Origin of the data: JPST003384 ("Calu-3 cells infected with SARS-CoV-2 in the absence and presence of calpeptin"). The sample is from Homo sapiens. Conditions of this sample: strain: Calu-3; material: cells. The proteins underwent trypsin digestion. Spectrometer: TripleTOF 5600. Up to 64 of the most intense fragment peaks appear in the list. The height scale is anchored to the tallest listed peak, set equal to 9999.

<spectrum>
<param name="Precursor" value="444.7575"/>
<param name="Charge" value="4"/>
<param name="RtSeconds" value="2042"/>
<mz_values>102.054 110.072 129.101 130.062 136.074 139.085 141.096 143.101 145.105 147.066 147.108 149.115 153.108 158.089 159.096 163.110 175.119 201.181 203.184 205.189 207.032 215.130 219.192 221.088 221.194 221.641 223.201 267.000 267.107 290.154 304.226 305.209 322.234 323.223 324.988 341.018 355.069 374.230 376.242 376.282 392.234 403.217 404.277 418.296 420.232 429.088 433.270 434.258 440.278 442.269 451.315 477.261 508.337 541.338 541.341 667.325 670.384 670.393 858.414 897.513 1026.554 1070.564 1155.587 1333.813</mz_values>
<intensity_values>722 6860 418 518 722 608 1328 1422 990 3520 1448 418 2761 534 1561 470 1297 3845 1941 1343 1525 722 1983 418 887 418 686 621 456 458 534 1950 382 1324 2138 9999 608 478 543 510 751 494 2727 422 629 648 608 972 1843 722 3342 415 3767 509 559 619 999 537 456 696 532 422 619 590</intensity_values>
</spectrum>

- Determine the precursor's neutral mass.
  The m/z less the proton mass (1.00728), all multiplied by 4, is 1775.001 Da.

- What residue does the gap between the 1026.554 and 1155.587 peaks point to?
  Observed difference: 129.033. Matching residue: glutamate (E). Residue mass: 129.043.

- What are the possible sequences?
  [+304.2054]-VHELNEEIGK[+304.2054], probability 99%

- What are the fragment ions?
  102.054 = imm E; 110.072 = imm H; 305.209 = whole tag; 376.282 = a(1); 392.234 = b(4)++; 404.277 = b(1); 451.315 = y(1); 508.337 = y(2); 541.341 = b(2); 670.384 = b(3); 897.513 = b(5); 1026.554 = b(6); 1155.587 = b(7)

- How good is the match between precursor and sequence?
  The mass error is -1.7 ppm, as the calculated m/z is 444.7582.